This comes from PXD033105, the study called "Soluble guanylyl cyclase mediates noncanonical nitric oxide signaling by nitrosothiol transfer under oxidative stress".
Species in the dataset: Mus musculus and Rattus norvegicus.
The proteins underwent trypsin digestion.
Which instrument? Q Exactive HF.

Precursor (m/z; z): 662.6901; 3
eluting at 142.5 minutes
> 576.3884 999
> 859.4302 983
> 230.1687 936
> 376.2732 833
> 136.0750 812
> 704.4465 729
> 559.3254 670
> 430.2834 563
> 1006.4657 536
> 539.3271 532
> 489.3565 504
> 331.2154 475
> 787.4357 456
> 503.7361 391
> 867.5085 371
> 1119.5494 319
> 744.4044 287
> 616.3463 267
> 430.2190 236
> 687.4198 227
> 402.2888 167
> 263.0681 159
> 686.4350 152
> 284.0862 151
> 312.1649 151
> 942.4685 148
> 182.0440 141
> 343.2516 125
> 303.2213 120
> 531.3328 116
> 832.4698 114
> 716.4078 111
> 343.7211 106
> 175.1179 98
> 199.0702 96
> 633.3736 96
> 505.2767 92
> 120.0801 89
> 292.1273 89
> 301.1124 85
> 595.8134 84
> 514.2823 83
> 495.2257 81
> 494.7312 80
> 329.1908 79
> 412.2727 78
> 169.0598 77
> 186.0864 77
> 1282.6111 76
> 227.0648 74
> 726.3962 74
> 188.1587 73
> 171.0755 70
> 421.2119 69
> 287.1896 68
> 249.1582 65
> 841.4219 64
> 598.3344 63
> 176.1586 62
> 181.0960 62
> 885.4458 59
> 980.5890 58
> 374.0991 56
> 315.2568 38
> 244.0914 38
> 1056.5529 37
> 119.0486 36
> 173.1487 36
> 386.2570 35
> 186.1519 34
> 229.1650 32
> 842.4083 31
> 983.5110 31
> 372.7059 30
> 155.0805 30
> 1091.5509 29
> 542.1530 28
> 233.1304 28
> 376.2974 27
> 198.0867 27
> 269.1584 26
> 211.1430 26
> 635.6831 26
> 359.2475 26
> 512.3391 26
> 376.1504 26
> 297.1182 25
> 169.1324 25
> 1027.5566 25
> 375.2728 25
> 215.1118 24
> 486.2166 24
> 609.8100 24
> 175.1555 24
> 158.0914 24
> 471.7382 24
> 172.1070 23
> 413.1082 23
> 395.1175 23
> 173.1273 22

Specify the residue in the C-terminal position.
Lysine (K)

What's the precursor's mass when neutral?
Result 1985.048 Da; calc: (m/z − 1.00728) × 3.

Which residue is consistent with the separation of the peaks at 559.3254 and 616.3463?
Between the peaks lies a gap of 57.0209, matching glycine (G), for which the residue mass is 57.0215.

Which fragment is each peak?
  376.27 y1 +K[TMT6plex]
  489.36 y2 +L
  576.39 y3 +S
  704.45 y4 +Q
  867.51 y5 +Y
  980.59 y6 +L
  331.22 b1 +[TMT6plex]-T
  430.28 b2 +V
  559.33 b3 +E
  616.35 b4 +G
  744.40 b5 +Q
  859.43 b6 +D
  1006.47 b7 +M[Oxidation]
  1119.55 b8 +L
  1282.61 b9 +Y
  359.25 y1-NH3
  686.44 y4-H2O
  687.42 y4-NH3
  343.72 y4-H2O 2+
  412.27 b2-H2O
  598.33 b4-H2O
  726.40 b5-H2O
  841.42 b6-H2O
  842.41 b6-NH3
  942.47 b7-CH4SO
  303.22 a1
  402.29 a2
  531.33 a3
  716.41 a5
  1091.55 a8
  158.09 int GQ-CO
  186.09 int GQ
  244.09 int QD
  263.07 int DM[Oxidation]
  292.13 int YQ
  301.11 int GQD
  376.15 int DM[Oxidation]L
  136.08 imm Y
  230.17 cleaved tag

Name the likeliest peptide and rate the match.
[TMT6plex]-TVEGQDM[Oxidation]LYQSLK[TMT6plex] (high, 99%)
Probable second peptide in the scan: [TMT6plex]-ILSEDPLPGR (2+), giving y1 175.12, y3 329.19, y5 539.33, b5 787.44, y9 983.51